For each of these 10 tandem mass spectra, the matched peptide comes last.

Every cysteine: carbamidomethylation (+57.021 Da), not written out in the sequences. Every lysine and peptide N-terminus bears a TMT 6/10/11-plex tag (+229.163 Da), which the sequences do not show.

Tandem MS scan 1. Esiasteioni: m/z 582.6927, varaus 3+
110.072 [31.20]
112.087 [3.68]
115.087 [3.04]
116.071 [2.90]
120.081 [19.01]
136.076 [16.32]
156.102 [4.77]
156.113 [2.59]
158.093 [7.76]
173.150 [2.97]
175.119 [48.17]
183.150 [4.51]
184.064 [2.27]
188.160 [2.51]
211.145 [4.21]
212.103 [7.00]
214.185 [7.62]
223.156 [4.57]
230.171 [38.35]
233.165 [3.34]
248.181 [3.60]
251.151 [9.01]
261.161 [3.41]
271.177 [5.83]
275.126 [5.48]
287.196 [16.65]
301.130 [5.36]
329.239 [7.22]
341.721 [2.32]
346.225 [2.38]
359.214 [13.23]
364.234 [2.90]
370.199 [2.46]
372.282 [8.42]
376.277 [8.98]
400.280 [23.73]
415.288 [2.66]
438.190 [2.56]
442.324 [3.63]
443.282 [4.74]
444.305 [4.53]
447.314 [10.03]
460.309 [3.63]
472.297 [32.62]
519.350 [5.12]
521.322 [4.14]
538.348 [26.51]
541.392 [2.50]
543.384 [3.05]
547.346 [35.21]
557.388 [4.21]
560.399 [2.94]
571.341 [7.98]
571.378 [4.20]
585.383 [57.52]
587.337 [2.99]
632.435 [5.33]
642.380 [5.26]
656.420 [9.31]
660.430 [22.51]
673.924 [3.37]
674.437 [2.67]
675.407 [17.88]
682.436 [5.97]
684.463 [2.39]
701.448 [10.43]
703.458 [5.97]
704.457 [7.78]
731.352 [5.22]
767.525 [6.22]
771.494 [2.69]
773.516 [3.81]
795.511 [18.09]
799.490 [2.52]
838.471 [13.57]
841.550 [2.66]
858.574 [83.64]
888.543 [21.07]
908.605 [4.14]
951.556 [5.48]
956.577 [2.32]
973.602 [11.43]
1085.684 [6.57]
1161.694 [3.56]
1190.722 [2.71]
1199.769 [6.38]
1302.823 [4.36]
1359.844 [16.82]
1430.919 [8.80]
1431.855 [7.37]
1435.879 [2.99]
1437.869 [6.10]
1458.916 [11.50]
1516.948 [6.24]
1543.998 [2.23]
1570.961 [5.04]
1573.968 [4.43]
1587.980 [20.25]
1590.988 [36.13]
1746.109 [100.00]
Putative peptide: ELLPLIYHHLLR [99%]
Error: +0.4 ppm
Matched intensity: 33%
Stretches of unproven order: H9-L11
Peak annotations: H immonium (110.072); R-NH3 immonium (112.087); Y immonium (136.076); y1-NH3 (158.093); y1 (175.119); cleaved tag (230.171); y4-NH3^2 (261.161); y2-NH3 (271.177); b1 (359.214); internal-HLL (364.234); internal-YHH (438.190); a2 (444.305); b2 (472.297); y4-NH3 (521.322); y4 (538.348); a3 (557.388); b3 (585.383); y5 (675.407); b4 (682.436); y6 (838.471); b6 (908.605); y7 (951.556); y9 (1161.694); b8-H2O (1190.722)

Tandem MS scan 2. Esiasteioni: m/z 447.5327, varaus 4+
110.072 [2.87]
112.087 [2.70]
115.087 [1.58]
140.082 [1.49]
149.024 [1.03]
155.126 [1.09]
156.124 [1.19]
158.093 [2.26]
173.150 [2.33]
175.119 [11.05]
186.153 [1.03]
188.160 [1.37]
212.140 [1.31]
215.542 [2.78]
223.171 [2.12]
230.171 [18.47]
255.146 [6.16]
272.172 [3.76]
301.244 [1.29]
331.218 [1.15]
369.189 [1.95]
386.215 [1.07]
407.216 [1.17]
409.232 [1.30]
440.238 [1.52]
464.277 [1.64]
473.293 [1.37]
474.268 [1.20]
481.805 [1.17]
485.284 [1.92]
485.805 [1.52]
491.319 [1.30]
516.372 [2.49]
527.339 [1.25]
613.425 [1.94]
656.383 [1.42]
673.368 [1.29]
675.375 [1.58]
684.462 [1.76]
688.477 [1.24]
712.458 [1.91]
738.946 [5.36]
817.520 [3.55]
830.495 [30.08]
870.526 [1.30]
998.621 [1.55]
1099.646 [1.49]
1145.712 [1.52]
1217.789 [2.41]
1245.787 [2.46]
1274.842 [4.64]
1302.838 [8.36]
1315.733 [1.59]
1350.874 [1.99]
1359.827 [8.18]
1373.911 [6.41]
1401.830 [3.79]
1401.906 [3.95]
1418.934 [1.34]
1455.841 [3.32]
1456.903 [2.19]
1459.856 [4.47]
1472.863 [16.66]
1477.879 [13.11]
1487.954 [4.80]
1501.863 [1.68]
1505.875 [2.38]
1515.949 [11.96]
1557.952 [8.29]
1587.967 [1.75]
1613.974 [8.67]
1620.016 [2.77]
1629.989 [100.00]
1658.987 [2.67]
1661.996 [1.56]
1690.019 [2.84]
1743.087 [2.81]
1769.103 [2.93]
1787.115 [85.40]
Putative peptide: TKEQKVNPR [90%]
Error: -0.9 ppm
Matched intensity: 40%
Stretches of unproven order: none
Peak annotations: R-NH3 immonium (112.087); y1-NH3 (158.093); y1 (175.119); cleaved tag (230.171); y2-NH3 (255.146); y2 (272.172); b1 (331.218); y3-NH3 (369.189); y3 (386.215); b4^2 (473.293); y4 (485.284); y6^2 (485.805); b2 (688.477); b3 (817.520); y7 (1099.646); a5 (1274.842); b5 (1302.838); a6 (1373.911); b6 (1401.906); y8 (1456.903); a7 (1487.954); b7 (1515.949); parent (1787.115)

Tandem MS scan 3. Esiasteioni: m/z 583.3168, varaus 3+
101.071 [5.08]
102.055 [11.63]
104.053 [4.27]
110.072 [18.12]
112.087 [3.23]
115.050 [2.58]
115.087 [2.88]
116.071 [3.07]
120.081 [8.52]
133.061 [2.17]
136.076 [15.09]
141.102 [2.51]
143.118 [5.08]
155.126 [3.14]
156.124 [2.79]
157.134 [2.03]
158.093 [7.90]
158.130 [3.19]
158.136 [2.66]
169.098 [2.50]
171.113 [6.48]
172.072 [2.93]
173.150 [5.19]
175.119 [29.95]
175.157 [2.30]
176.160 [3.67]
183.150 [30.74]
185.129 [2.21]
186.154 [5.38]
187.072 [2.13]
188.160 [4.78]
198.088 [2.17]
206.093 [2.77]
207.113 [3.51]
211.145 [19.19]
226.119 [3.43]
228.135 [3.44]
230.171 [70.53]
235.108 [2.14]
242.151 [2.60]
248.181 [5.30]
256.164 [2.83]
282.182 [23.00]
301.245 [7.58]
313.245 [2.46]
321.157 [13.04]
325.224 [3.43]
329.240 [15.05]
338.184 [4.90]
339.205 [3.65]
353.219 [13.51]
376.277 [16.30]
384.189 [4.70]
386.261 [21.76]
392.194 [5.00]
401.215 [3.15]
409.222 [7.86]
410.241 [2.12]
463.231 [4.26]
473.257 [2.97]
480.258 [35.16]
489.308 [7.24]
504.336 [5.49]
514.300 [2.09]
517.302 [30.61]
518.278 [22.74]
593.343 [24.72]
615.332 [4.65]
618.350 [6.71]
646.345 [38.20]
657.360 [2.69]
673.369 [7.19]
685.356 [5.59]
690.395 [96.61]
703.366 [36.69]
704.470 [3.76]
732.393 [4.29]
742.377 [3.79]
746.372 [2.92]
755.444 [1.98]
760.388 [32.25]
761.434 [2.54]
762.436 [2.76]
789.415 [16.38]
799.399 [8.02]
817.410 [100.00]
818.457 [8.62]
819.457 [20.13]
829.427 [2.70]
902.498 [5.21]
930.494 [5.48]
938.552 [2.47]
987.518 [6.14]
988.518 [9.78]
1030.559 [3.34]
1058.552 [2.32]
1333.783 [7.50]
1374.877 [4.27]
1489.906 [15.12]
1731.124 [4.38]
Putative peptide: VGMEGGGLGAPLAAYR [99%]
Error: -0.2 ppm
Matched intensity: 78%
Stretches of unproven order: none
Peak annotations: E immonium (102.055); M immonium (104.053); R-NH3 immonium (112.087); internal-GG (115.050); Y immonium (136.076); internal-AP-CO (141.102); internal-GL-CO (143.118); internal-LA-CO (157.134); y1-NH3 (158.093); internal-AP (169.098); internal-GL (171.113); internal-GGG (172.072); y1 (175.119); internal-PL-CO (183.150); internal-LA (185.129); internal-EG (187.072); internal-AY-CO (207.113); internal-PL (211.145); internal-GAP (226.119); internal-GGL (228.135); cleaved tag (230.171); internal-AY (235.108); internal-LGA (242.151); internal-APL (282.182); a1 (301.245); y2-NH3 (321.157); b1 (329.240); y2 (338.184); internal-LGAP (339.205); internal-APLA (353.219); b2 (386.261); y3-NH3 (392.194); y8-NH3^2 (401.215); y3 (409.222); y4-NH3 (463.231); y4 (480.258); a3 (489.308); b3 (517.302); y5 (593.343); a4 (618.350); b4 (646.345); y6-NH3 (673.369); b5-H2O (685.356); y6 (690.395); b5 (703.366); a6 (732.393); b6-H2O (742.377); b6 (760.388); y7 (761.434); a7 (789.415); b7-H2O (799.399); b7 (817.410); y8 (818.457); a8 (902.498); b8 (930.494); b9 (987.518); a10 (1030.559); b10 (1058.552)

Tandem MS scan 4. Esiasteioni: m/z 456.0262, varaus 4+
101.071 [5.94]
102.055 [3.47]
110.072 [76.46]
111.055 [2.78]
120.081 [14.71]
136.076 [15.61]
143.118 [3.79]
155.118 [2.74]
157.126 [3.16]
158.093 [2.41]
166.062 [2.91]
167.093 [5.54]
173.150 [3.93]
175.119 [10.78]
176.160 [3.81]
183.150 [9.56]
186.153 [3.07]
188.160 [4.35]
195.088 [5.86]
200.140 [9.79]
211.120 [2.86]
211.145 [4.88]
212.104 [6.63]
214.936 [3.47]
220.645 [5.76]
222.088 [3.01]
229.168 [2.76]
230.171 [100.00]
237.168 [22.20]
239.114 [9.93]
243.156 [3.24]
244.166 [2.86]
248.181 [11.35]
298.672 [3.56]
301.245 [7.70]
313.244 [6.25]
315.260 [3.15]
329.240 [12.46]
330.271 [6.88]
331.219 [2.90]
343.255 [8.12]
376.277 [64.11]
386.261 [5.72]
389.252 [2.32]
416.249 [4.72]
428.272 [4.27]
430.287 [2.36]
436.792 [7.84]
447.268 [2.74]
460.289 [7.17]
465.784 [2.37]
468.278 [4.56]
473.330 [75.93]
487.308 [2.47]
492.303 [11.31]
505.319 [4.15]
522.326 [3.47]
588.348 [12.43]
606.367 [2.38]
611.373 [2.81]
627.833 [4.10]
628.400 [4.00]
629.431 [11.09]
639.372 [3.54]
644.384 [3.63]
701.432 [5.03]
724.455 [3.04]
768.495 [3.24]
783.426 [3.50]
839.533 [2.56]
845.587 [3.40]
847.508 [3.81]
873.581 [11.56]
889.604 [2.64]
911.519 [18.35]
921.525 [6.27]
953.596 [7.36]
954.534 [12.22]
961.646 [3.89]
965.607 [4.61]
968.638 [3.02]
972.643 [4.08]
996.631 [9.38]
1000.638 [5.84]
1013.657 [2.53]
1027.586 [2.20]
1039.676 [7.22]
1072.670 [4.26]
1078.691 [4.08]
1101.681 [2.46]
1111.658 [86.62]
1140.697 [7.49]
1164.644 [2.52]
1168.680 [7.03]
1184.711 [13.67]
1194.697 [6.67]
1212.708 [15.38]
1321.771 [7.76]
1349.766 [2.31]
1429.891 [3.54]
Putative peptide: WVKQTNTEK [90%]
Error: -0.4 ppm
Matched intensity: 23%
Stretches of unproven order: V2-K3
Peak annotations: Q immonium (101.071); E immonium (102.055); cleaved tag (230.171); y1 (376.277); b1 (416.249); b3^2 (436.792); y2-H2O (487.308); b4-NH3^2 (492.303); y2 (505.319); y3 (606.367); a4 (972.643); b4 (1000.638); b5 (1101.681)

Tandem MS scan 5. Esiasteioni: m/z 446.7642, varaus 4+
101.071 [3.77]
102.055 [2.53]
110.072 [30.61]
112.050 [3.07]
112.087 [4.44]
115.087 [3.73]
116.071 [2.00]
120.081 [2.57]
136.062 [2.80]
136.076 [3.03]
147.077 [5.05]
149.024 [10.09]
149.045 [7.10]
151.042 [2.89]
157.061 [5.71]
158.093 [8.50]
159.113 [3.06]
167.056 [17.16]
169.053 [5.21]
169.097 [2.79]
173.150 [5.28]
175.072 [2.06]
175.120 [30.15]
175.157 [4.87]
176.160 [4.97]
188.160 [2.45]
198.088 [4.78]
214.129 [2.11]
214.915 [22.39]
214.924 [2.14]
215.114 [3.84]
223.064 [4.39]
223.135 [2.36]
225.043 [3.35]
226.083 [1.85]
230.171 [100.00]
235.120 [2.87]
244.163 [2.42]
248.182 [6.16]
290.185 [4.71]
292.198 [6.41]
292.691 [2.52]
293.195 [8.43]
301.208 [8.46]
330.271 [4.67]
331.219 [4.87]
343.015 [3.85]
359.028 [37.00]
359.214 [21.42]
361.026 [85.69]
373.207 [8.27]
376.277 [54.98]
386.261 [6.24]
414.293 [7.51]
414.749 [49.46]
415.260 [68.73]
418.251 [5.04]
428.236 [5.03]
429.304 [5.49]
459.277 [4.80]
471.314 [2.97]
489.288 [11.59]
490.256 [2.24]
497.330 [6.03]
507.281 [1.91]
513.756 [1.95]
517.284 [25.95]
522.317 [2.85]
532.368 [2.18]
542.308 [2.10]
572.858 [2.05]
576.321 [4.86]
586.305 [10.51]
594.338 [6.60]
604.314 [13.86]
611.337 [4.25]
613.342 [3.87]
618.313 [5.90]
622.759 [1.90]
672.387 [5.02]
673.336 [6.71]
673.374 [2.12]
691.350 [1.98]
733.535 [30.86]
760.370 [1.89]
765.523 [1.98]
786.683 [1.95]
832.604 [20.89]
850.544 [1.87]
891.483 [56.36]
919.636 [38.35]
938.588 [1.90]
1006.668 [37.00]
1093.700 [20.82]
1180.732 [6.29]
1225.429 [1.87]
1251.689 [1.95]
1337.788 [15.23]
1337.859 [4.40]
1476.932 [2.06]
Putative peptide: ESASSSSSVKK [99%]
Error: -1.1 ppm
Matched intensity: 38%
Stretches of unproven order: S2-A3
Peak annotations: E immonium (102.055); cleaved tag (230.171); a1 (331.219); b1 (359.214); y1 (376.277); a2 (418.251); b2-H2O (428.236); a3 (489.288); b3 (517.284); a4 (576.321); b4-H2O (586.305); b4 (604.314); b5-H2O (673.336); b5 (691.350); y2 (733.535); b6-H2O (760.370); y3 (832.604); y4 (919.636); y5 (1006.668); y6 (1093.700); y7 (1180.732)

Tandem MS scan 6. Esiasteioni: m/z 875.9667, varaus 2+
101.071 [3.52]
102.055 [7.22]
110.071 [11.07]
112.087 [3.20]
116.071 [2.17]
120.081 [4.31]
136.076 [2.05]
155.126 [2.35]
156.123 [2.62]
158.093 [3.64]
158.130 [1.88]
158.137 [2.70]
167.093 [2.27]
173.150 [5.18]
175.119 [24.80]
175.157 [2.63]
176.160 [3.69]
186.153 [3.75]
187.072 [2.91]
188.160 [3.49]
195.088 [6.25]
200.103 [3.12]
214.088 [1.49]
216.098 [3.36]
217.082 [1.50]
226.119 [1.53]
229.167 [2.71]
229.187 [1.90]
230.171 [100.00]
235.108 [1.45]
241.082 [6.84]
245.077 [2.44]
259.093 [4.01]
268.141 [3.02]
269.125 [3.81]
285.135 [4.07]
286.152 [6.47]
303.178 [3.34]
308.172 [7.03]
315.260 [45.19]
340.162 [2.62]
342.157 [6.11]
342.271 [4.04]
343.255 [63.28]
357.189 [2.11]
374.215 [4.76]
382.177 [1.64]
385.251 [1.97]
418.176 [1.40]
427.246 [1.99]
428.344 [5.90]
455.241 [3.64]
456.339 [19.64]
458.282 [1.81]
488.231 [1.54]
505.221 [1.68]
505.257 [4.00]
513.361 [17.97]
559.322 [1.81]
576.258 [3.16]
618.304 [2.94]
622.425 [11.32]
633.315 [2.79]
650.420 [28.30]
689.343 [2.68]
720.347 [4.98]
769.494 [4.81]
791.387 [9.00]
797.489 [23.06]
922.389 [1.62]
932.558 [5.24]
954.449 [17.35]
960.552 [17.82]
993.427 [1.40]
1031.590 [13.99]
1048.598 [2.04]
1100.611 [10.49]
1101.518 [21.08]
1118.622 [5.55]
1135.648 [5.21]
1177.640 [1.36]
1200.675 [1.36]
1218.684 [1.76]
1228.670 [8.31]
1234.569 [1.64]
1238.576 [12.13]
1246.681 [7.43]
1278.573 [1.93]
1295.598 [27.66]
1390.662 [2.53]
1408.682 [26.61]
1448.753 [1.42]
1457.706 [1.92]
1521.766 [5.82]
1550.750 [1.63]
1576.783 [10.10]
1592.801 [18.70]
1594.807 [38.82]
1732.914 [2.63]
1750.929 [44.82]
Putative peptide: IIGHFYASQMAQR [99%]
Error: +0.1 ppm
Matched intensity: 78%
Stretches of unproven order: none
Peak annotations: Q immonium (101.071); H immonium (110.071); R-NH3 immonium (112.087); F immonium (120.081); Y immonium (136.076); y1-NH3 (158.093); internal-GH-CO (167.093); y1 (175.119); internal-GH (195.088); internal-AQ (200.103); internal-SQ (216.098); cleaved tag (230.171); internal-YA (235.108); internal-HF (285.135); y2-NH3 (286.152); y2 (303.178); internal-IGH (308.172); a1 (315.260); internal-GHF (342.157); b1 (343.255); y3-NH3 (357.189); y3 (374.215); internal-FYA (382.177); internal-ASQM (418.176); a2 (428.344); internal-IGHF (455.241); b2 (456.339); y4-NH3 (488.231); internal-GHFY (505.221); y4 (505.257); b3 (513.361); a4 (622.425); y5 (633.315); b4 (650.420); y6 (720.347); a5 (769.494); y7 (791.387); b5 (797.489); a6 (932.558); y8 (954.449); b6 (960.552); b7 (1031.590); b8-H2O (1100.611); y9 (1101.518); b8 (1118.622); a9 (1218.684); b9-H2O (1228.670); y10 (1238.576); b9 (1246.681); y11-NH3 (1278.573); y11 (1295.598); y12-H2O (1390.662); y12 (1408.682); b11 (1448.753); parent (1750.929)

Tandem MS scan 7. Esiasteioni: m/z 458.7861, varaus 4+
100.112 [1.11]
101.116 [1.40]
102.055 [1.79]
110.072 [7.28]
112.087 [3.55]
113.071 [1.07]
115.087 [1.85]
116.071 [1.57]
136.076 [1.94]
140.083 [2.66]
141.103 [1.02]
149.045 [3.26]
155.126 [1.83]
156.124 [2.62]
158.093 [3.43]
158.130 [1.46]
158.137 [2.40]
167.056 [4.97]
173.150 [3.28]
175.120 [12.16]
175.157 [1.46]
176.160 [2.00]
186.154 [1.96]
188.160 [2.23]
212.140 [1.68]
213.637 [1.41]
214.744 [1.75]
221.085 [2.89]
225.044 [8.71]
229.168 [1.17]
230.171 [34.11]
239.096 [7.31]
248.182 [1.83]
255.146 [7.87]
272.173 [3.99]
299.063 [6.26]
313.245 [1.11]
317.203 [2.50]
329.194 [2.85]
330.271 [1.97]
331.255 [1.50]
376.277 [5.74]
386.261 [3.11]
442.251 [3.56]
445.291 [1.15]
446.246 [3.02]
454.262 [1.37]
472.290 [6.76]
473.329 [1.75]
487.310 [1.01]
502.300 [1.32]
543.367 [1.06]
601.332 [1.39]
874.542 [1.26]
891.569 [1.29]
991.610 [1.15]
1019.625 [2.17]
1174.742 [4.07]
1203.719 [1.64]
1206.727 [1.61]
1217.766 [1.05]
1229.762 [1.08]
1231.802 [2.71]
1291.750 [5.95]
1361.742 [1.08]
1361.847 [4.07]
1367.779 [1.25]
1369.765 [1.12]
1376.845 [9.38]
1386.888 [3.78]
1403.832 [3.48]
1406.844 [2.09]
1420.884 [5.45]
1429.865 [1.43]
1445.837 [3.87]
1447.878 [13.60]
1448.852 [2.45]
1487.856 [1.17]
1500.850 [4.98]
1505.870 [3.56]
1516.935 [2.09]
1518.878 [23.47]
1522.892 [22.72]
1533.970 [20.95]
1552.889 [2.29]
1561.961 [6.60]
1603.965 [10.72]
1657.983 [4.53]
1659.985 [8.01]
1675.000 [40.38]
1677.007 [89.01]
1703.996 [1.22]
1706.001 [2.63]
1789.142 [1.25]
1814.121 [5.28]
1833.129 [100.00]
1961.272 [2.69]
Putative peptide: SEAKKESLPR [90%]
Error: +0.9 ppm
Matched intensity: 17%
Stretches of unproven order: A3-K4
Peak annotations: E immonium (102.055); R-NH3 immonium (112.087); y1-NH3 (158.093); y1 (175.120); cleaved tag (230.171); y2-NH3 (255.146); y2 (272.173); b1 (317.203); b2 (446.246); y4 (472.290); y5 (601.332); b4 (874.542); b5 (1231.802); y8 (1386.888); b7-H2O (1429.865); b7 (1447.878)

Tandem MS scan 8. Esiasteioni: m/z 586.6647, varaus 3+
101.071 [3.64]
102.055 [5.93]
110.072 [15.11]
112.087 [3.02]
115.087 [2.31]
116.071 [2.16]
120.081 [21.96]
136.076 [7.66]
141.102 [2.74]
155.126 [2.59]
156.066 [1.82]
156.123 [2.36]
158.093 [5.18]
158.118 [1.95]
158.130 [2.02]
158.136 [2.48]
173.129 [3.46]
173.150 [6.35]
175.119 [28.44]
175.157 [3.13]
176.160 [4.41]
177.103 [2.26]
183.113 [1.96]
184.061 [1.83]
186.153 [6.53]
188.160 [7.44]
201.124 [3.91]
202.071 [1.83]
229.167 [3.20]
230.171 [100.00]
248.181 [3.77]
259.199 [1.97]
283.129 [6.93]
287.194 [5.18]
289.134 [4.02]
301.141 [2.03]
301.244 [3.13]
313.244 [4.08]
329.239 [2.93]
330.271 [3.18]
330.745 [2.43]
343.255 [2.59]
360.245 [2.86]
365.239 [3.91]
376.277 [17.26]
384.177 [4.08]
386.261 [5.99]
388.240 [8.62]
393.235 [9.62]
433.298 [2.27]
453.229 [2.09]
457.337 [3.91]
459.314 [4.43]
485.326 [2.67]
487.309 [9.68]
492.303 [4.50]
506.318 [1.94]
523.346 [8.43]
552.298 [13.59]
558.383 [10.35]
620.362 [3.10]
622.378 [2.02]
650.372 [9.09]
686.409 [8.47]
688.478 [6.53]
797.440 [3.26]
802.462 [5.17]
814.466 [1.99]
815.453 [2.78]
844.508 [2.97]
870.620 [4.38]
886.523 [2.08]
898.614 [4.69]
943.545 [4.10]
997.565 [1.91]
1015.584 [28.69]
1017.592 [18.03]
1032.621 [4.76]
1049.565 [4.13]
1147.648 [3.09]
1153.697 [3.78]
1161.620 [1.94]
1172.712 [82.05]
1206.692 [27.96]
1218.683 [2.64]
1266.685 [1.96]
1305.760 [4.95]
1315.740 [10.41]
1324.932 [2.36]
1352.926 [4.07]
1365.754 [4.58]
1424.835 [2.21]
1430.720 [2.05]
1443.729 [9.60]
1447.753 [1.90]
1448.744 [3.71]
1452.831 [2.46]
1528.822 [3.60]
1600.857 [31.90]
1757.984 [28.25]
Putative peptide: YVQNKDVFMR [99%]
Error: +1.3 ppm
Matched intensity: 37%
Stretches of unproven order: N4-D6
Peak annotations: Q immonium (101.071); R-NH3 immonium (112.087); F immonium (120.081); Y immonium (136.076); y1-NH3 (158.093); y1 (175.119); cleaved tag (230.171); y2-NH3 (289.134); a1 (365.239); b1 (393.235); y3 (453.229); b2 (492.303); y4 (552.298); b3 (620.362); b6 (1206.692); y8 (1266.685); b7 (1305.760); y9 (1365.754); a8 (1424.835); b8 (1452.831); parent (1757.984)

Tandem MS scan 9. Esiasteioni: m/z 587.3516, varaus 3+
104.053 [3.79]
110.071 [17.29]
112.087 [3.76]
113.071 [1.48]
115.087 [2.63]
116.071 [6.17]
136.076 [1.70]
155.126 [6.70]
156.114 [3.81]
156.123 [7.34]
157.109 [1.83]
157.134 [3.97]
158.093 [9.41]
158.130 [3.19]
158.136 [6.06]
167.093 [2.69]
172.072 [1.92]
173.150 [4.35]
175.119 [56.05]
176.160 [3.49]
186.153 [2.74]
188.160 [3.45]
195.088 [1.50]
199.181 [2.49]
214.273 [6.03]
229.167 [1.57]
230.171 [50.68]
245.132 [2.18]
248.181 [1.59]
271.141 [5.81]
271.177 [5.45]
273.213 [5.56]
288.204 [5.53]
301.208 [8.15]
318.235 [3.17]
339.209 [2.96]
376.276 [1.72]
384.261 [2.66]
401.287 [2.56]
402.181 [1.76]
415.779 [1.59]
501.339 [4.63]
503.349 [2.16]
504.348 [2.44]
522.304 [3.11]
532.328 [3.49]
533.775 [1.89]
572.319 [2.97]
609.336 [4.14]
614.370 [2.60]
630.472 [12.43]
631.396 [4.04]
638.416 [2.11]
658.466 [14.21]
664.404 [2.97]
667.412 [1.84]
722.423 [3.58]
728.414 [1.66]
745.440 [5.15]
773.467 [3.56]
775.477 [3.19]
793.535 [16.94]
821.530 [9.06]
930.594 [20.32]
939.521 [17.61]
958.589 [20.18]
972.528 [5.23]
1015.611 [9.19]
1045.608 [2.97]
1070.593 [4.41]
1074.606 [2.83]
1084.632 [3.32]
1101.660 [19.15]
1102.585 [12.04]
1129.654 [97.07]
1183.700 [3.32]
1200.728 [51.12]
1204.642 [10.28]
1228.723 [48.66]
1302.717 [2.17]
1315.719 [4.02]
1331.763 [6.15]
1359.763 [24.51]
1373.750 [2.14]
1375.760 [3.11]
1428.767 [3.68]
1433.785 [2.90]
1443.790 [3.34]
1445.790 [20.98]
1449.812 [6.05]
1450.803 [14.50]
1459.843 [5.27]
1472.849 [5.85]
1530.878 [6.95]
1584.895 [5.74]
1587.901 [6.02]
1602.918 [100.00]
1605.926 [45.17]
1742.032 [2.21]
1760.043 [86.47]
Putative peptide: AKYHGNVMLLR [99%]
Error: -0.2 ppm
Matched intensity: 64%
Stretches of unproven order: none
Peak annotations: M immonium (104.053); H immonium (110.071); R-NH3 immonium (112.087); Y immonium (136.076); y1-H2O (157.109); y1-NH3 (158.093); internal-HG-CO (167.093); internal-GN (172.072); y1 (175.119); internal-HG (195.088); cleaved tag (230.171); internal-ML (245.132); internal-GNV (271.141); y2-NH3 (271.177); a1 (273.213); y2 (288.204); b1 (301.208); y3-NH3 (384.261); y3 (401.287); internal-GNVM (402.181); y4 (532.328); y5-NH3 (614.370); a2 (630.472); y5 (631.396); b2 (658.466); y6-NH3 (728.414); y6 (745.440); a3 (793.535); b3 (821.530); a4 (930.594); y8 (939.521); b4 (958.589); b5 (1015.611); a6 (1101.660); y9 (1102.585); b6 (1129.654); a7 (1200.728); b7 (1228.723); a8 (1331.763); b8 (1359.763); y10 (1459.843); b9 (1472.849); parent (1760.043)

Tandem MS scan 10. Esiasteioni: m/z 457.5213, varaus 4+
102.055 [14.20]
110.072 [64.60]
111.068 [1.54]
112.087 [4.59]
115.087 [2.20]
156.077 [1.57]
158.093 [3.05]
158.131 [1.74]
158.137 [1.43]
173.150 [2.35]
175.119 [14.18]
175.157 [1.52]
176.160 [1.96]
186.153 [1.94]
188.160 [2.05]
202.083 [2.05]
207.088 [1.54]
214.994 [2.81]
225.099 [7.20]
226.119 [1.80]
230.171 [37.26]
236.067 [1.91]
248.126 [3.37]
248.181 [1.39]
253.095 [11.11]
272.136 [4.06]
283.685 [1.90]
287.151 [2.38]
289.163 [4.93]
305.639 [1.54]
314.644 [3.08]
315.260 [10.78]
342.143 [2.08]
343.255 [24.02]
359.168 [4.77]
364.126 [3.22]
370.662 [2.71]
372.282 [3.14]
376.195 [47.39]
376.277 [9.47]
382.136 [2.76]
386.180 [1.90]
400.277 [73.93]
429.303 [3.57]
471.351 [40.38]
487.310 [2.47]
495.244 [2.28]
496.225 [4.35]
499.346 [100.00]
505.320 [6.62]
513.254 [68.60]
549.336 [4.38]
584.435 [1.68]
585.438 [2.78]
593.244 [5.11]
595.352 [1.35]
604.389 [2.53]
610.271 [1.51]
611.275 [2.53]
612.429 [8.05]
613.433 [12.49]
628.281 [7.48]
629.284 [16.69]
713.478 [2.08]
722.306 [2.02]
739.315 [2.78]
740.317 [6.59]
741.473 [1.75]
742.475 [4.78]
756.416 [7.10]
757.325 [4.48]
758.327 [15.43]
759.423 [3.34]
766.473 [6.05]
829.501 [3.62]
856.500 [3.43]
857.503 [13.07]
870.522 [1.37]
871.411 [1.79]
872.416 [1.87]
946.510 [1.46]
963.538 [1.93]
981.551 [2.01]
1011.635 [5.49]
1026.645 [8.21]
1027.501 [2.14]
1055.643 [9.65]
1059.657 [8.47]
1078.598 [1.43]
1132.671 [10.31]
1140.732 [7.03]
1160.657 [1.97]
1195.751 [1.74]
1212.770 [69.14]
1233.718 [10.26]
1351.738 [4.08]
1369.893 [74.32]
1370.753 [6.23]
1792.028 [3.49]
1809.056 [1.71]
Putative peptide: INHTFRPQVEK [99%]
Error: -0.4 ppm
Matched intensity: 21%
Stretches of unproven order: N2-H3, F5-R6, P7-Q8
Peak annotations: E immonium (102.055); H immonium (110.072); R-NH3 immonium (112.087); cleaved tag (230.171); a1 (315.260); b1 (343.255); y1 (376.277); a2 (429.303); y2-H2O (487.310); y2 (505.320); y3 (604.389); y5 (829.501); b6-NH3 (981.551); b7-NH3 (1078.598); y7 (1132.671); y8 (1233.718)

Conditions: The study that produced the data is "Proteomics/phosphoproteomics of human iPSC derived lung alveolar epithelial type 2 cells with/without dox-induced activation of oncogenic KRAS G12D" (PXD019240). The sample was prepared from Homo sapiens. The digest was prepared with trypsin. Instrument: Q Exactive HF-X. Processing: isotope clusters collapsed and converted to charge 1; other peaks left as measured.